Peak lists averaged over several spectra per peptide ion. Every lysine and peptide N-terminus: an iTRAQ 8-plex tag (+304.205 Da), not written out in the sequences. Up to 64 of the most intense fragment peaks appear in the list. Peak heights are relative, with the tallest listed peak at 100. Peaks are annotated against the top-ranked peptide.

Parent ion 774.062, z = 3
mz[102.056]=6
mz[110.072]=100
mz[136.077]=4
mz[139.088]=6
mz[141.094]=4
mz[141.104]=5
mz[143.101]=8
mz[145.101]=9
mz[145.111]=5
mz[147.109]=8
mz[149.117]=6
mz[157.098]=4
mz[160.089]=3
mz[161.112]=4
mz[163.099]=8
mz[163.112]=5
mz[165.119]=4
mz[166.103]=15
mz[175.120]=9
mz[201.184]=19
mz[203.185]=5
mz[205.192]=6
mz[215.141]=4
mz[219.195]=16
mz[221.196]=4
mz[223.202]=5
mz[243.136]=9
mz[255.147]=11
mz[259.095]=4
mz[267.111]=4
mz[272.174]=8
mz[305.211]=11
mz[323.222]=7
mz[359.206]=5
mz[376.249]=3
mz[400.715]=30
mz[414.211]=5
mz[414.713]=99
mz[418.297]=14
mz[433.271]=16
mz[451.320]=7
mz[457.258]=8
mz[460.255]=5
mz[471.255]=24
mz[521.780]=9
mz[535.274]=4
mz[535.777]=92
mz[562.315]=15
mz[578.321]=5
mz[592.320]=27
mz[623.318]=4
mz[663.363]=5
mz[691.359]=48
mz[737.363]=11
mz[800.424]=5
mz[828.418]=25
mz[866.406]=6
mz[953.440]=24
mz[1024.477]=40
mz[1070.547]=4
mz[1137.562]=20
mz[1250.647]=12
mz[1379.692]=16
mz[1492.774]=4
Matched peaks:
ion	m/z
imm. E	102.056
imm. H	110.072
imm. Y	136.077
y(1)	175.120
internal-IE-CO	215.141
internal-IE	243.136
y(2)-NH3	255.147
internal-EE	259.095
internal-EH	267.111
y(2)	272.174
whole tag	305.211
y(3)	359.206
b(4) 2+	414.713
b(1)	433.271
y(4)	460.255
b(5) 2+	471.255
b(6) 2+	535.777
b(2)	562.315
b(7) 2+	592.320
y(5)	623.318
a(3)	663.363
b(3)	691.359
y(6)	737.363
a(4)	800.424
b(4)	828.418
y(7)	866.406
y(8)	953.440
y(9)	1024.477
b(6)	1070.547
y(10)	1137.562
y(11)	1250.647
y(12)	1379.692
y(13)	1492.774
Peptide: QEEHIELIASENYTSPR - near certain, 99%
PTMs: only the fixed ones
Chemical formula: C93[13C]7H158N27[15N]O35
Monoisotopic mass: 2319.1650 Da
Bond coverage: 16 of 16
Protein: Serine hydroxymethyltransferase (glyA, P0A825)
Species: Escherichia coli
Order not fixed by the main ion series: none

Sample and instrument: This one is from Escherichia coli. Ions fragmented via HCD.